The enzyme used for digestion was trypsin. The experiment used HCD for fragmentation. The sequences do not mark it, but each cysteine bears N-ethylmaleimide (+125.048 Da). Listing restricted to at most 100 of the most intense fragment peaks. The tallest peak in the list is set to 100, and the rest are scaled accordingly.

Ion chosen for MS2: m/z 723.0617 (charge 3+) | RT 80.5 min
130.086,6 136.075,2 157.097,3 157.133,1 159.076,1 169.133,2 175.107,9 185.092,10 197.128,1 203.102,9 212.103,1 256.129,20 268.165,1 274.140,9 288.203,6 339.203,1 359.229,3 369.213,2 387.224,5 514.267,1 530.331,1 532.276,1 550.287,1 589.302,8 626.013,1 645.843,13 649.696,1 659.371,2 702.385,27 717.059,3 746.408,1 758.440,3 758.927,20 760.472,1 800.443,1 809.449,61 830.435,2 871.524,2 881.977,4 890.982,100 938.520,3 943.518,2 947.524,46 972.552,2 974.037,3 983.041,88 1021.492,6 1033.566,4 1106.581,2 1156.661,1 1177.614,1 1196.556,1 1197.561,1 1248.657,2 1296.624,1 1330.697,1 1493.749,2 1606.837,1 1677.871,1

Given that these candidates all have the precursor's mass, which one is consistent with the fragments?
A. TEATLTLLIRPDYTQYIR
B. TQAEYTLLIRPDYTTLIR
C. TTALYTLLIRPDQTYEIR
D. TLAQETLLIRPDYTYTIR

TTALYTLLIRPDQTYEIR, labeled C.

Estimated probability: 99%
Annotated peaks:
288.203,y2
1021.492,y8
589.302,y9^2
645.843,y10^2
702.385,y11^2
758.927,y12^2
809.449,y13^2
890.982,y14^2
947.524,y15^2
983.041,y16^2
1033.566,y17^2
203.102,b2
274.140,b3
387.224,b4
550.287,b5
800.443,y13-18^2
881.977,y14-18^2
938.520,y15-18^2
974.037,y16-18^2
185.092,b2-18
256.129,b3-18
369.213,b4-18
532.276,b5-18
746.408,b7-18
175.107,a2
359.229,a4
717.059,precursor-18^3
136.075,imm. Y